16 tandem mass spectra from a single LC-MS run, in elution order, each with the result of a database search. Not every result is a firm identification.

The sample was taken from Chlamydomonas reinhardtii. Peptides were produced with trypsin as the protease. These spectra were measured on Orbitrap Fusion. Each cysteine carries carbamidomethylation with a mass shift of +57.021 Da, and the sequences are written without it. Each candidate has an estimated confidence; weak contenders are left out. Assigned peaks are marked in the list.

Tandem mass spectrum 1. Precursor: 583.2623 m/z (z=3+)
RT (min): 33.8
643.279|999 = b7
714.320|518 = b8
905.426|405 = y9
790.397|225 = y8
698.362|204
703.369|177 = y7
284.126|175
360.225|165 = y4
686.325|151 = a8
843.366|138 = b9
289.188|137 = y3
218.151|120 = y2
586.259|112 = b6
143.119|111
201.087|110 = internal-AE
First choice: RGGEGEGAEDSDDIAAAK
P(correct): 0.99
Molecular formula: C68H110N22O32; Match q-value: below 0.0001; Precursor neutral mass: 1746.765 Da

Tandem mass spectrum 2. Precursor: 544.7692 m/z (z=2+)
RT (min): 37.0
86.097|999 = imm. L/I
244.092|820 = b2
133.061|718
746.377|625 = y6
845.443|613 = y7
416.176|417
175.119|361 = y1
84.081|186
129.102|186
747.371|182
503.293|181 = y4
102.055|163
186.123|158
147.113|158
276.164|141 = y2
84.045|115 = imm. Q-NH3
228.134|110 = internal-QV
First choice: DQVQDNLTR
P(correct): 0.99
Molecular formula: C43H73N15O18; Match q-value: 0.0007; Precursor neutral mass: 1087.524 Da

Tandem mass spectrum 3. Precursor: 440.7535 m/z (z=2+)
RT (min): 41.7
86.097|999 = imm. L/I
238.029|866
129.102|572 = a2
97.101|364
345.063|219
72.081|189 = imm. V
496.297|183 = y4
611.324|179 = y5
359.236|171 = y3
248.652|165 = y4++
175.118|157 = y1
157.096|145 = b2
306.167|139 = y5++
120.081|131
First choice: GVIDHAIR
P(correct): 0.99
Molecular formula: C38H65N13O11; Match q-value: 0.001; Precursor neutral mass: 879.492 Da

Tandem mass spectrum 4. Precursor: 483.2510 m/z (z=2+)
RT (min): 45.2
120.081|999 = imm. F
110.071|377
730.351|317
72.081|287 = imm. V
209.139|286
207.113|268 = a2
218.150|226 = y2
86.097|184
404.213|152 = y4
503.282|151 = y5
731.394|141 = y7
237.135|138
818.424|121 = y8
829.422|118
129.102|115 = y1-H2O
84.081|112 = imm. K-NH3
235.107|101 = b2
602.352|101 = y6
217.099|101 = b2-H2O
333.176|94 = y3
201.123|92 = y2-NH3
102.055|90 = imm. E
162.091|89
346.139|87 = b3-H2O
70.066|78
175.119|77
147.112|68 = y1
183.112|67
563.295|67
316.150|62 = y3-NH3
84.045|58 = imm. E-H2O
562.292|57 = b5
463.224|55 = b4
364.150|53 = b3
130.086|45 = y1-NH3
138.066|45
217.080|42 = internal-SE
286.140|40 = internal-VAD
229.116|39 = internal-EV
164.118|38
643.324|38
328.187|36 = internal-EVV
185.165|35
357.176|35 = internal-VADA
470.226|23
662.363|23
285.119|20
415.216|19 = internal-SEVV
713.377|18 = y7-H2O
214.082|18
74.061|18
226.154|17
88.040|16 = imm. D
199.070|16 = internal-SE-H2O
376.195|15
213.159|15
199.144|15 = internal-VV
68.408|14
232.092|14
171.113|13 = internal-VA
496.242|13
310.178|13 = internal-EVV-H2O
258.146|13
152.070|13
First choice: FSEVVADAK
P(correct): 0.99
Molecular formula: C43H68N10O15; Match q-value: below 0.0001; Precursor neutral mass: 964.487 Da

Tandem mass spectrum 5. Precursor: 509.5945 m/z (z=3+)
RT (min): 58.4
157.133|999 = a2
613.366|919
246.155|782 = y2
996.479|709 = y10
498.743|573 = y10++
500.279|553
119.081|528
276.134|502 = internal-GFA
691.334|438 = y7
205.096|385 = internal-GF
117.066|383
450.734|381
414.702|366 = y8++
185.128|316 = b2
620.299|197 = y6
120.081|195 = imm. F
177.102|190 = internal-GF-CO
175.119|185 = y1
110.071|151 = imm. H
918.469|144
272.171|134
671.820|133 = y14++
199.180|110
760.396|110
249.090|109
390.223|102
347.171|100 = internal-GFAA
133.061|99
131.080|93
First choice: ALGFAAPAHATASDAR
P(correct): 0.90
Molecular formula: C66H103N21O21; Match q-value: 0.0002; Precursor neutral mass: 1525.762 Da

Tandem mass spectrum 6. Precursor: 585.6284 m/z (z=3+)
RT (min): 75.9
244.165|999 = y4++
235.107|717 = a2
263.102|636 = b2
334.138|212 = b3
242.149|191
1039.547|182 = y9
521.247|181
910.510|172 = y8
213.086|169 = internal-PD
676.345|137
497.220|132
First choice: DFAAPDVEGQTHQVLK
P(correct): 0.90
Molecular formula: C77H119N21O26; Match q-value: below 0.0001; Precursor neutral mass: 1753.863 Da

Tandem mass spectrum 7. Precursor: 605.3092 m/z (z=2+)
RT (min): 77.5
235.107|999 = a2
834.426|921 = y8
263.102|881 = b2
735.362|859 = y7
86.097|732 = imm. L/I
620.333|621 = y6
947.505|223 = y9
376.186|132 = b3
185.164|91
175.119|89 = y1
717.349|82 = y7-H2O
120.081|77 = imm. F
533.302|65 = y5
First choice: DFIVDSGSTIR
P(correct): 0.99
Molecular formula: C52H84N14O19; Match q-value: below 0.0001; Precursor neutral mass: 1208.604 Da

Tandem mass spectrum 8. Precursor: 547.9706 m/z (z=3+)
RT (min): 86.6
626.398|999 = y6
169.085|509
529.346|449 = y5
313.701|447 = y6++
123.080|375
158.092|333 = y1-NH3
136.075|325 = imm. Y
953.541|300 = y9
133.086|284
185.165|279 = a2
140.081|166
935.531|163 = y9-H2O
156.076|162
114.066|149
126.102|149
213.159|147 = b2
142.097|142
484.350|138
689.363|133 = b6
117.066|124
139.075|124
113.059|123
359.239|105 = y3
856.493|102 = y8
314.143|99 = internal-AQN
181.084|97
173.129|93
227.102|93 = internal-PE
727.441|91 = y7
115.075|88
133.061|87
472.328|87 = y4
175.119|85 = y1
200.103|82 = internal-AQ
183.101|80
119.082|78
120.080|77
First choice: VLAQNYPETPGLAIR
P(correct): 0.99
Molecular formula: C74H120N20O22; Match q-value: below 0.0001; Precursor neutral mass: 1640.890 Da

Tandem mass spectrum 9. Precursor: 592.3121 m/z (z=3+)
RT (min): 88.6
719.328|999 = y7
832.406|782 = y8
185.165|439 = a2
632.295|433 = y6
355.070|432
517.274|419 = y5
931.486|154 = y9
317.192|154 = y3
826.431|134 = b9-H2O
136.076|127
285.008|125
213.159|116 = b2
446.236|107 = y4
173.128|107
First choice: VITTEGTAAVISDAEAAR
P(correct): 0.90
Molecular formula: C74H127N21O29; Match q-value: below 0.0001; Precursor neutral mass: 1773.914 Da

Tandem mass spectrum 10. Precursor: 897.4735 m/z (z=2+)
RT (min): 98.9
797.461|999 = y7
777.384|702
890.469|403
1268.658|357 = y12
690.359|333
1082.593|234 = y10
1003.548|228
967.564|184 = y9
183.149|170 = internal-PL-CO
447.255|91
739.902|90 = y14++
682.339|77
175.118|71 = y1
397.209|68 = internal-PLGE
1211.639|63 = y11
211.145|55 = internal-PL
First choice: VDTPLGEDAVPNLQAVR
P(correct): 0.90
Molecular formula: C77H128N22O27; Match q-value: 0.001; Precursor neutral mass: 1792.932 Da

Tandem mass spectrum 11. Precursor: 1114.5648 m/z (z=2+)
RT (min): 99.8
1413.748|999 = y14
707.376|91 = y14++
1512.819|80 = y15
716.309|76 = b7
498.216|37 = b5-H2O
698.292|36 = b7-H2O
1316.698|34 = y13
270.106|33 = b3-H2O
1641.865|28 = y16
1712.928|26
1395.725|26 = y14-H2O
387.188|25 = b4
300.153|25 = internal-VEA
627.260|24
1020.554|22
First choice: ASEVEAEVPPAAAAAYLTQPSR
P(correct): 0.90
Molecular formula: C97H154N26O34; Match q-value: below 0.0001; Precursor neutral mass: 2227.115 Da

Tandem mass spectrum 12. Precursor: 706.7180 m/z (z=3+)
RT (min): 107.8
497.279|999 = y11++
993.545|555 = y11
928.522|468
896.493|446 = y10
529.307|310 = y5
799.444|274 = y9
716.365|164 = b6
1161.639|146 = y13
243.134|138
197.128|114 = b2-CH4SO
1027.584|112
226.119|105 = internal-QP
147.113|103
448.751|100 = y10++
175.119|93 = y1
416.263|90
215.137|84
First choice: M(ox)LDLNLIQPAPPGAAAPVTGR
P(correct): 0.90
Molecular formula: C93H156N26O28S; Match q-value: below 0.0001; Precursor neutral mass: 2117.132 Da

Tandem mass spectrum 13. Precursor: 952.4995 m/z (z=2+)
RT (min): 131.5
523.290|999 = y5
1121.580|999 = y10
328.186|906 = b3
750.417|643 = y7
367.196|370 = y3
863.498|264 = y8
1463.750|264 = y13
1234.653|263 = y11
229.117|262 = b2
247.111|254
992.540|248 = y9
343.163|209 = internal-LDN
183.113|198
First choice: LDVLDNLEEIQVGVGYK
P(correct): 0.99
Molecular formula: C85H138N20O29; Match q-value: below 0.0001; Precursor neutral mass: 1902.984 Da

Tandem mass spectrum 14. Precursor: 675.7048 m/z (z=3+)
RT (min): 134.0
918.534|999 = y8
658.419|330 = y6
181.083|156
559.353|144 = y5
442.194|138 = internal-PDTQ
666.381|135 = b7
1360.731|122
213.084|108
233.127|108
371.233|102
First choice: LDGLGPIPDTQPYVASLLR
P(correct): 0.60
Precursor neutral mass: 2024.093 Da

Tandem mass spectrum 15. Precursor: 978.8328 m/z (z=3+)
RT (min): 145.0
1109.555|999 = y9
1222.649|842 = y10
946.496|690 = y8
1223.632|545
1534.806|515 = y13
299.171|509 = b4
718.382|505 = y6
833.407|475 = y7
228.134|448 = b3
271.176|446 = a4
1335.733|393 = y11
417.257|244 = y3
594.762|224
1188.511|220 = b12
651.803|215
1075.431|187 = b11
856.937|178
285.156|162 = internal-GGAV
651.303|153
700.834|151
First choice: LGGAVDDDM(ox)ANLLVAQLLYLDSVDNKR
P(correct): 0.90
Molecular formula: C126H208N34O44S; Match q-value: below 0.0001; Precursor neutral mass: 2933.477 Da

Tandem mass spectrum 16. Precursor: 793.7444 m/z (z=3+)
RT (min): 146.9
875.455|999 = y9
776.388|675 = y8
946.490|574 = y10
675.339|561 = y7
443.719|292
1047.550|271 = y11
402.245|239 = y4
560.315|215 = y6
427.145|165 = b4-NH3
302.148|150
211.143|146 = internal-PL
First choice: QEADFIVTPLFATAVTDASGVAR
P(correct): 0.90
Molecular formula: C106H167N27O35; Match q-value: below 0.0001; Precursor neutral mass: 2378.211 Da